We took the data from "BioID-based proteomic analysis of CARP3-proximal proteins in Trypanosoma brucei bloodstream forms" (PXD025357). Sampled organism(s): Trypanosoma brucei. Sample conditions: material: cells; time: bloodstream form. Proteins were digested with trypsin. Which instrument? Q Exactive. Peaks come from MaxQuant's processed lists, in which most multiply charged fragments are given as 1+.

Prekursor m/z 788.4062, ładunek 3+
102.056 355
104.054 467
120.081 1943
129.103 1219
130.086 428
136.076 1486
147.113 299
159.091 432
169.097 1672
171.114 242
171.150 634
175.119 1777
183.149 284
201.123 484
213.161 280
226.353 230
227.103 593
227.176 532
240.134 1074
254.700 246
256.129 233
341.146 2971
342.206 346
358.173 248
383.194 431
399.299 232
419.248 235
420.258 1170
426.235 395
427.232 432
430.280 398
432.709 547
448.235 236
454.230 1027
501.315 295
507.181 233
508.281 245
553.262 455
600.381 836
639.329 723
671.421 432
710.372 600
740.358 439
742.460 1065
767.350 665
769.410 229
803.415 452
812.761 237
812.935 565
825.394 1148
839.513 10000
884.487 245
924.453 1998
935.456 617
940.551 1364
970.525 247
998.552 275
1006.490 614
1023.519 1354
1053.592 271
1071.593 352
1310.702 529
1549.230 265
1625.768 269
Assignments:
175.119,y1
430.280,y4
501.315,y5
600.381,y6
671.421,y7
742.460,y8
839.513,y9
420.258,y9 2+
940.551,y10
1071.593,y11
1310.702,y14
740.358,b6
1053.592,y11-H2O
803.415,y17-H2O 2+
240.134,internal PAA
341.146,internal PEN
426.235,internal NLPT
454.230,internal LPEN
553.262,internal PTDPAA
102.056,imm E
104.054,imm M
First choice: [+42.0106]-MLPENLPTDPAAMTPAAVAAALR (99%)
Mods: acetylation on the N-terminus | Elemental formula: C103H171N27O32S2 | Precursor mass error: -2.4 ppm | Bonds covered: 11 of 22 | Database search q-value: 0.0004